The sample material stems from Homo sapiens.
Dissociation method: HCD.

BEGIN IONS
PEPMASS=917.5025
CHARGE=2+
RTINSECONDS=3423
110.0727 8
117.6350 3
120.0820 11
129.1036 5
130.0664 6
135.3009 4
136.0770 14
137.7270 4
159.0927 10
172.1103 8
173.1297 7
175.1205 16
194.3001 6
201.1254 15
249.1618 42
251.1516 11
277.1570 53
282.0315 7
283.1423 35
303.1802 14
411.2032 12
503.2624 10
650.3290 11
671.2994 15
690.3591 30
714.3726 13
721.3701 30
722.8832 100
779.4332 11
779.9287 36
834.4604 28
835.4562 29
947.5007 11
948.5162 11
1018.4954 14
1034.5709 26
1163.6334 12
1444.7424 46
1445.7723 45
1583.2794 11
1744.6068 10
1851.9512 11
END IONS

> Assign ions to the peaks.
mz,ion
175.1205,y1
303.1802,y2
503.2624,y4
650.3290,y5
721.3701,y6
834.4604,y7
1034.5709,y9
722.8832,y13++
779.4332,y14++
277.1570,b2
714.3726,y13-NH3++
249.1618,a2
173.1297,internal-SL-CO
201.1254,internal-SL
283.1423,internal-PGQ
411.2032,internal-PGQQ
120.0820,immonium F
136.0770,immonium Y
835.4562,y7 iso1

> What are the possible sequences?
LYLPGQQSLLAFAEQR (confidence 0.99)

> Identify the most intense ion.
The ion at m/z 722.8832 is y13++, corresponding to the last 13 residues (PGQQSLLAFAEQR), charge 2+.

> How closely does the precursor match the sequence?
The mass error is +6.5 ppm, as the calculated m/z is 917.4965.

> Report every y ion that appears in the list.
y1, y2, y4, y5, y6, y7, y9, y13 and y14.

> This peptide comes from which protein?
Sialidase-2 (NEU2, Q9Y3R4), residues 26 to 41.